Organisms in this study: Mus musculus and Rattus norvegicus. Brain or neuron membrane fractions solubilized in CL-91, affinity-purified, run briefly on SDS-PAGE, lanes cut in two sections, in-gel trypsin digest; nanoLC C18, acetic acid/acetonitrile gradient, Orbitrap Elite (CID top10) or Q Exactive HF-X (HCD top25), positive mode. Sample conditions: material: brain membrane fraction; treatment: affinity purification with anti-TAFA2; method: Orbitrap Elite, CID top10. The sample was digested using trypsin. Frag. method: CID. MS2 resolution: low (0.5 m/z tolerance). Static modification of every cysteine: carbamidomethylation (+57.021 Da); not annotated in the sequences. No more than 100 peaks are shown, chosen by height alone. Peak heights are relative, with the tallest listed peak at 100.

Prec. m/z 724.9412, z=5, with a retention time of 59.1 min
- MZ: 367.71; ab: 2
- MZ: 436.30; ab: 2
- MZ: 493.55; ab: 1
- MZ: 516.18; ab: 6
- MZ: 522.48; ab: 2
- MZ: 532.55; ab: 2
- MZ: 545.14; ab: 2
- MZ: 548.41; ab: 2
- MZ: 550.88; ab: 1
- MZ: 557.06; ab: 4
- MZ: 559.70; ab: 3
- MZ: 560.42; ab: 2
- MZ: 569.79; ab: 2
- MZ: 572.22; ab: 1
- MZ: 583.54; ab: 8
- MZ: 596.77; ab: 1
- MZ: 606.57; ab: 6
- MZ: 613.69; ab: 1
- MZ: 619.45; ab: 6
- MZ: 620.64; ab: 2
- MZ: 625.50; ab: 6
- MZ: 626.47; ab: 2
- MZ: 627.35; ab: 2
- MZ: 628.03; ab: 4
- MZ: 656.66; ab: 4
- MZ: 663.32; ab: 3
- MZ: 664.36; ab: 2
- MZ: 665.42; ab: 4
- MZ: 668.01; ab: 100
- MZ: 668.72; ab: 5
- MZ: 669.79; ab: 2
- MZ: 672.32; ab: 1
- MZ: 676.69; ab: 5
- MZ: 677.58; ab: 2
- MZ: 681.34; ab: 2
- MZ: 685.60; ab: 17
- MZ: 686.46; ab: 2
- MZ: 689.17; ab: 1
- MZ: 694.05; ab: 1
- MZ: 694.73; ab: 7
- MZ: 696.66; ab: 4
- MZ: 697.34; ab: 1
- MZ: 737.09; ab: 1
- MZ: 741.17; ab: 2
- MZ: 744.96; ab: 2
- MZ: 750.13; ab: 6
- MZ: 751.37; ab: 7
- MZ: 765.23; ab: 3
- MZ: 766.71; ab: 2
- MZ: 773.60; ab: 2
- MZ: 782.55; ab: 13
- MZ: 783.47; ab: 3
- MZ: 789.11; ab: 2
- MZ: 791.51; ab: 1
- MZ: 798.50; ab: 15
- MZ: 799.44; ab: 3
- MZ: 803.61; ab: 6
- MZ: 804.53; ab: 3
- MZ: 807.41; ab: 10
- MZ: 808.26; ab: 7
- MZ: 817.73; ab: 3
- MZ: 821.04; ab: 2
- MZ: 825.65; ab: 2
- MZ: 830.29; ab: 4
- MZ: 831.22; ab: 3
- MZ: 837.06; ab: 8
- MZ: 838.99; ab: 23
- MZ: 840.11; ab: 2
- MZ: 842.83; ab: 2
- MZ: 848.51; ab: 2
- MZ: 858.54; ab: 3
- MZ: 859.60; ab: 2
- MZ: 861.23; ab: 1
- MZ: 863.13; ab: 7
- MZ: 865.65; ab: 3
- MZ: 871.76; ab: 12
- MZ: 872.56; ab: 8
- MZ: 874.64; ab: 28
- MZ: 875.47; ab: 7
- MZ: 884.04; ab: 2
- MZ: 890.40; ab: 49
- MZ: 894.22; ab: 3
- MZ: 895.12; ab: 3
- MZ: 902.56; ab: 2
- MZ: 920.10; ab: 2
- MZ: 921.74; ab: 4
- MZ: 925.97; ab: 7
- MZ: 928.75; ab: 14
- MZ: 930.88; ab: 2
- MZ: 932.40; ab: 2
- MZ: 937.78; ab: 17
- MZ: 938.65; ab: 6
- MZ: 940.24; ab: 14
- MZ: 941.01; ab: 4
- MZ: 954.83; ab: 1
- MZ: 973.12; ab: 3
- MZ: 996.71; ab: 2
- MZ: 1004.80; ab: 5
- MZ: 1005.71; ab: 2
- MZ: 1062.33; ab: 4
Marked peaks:
874.64  b15++
838.99  b14++
937.78  y16++
685.60  y12++
940.24  b16++
928.75  y16-H2O++ or y16-NH3++
782.55  b13++
871.76  y15++ or y7
807.41  y14++ or y21+++
837.06  b22+++
Candidate: KLEDAEKEEEQSM[+15.9949]LAMEDEGTVQLPLEGHYR (0.98)
Molecular formula: C152H242N40O58S2; Theoretical neutral mass: 3619.6658 Da; Error: +1.1 ppm; Matched intensity: 26%; Observed mass: 3619.670 Da; Order not fixed by the main ion series: K1-M13, E17-E19, G20-V22, Q23-R31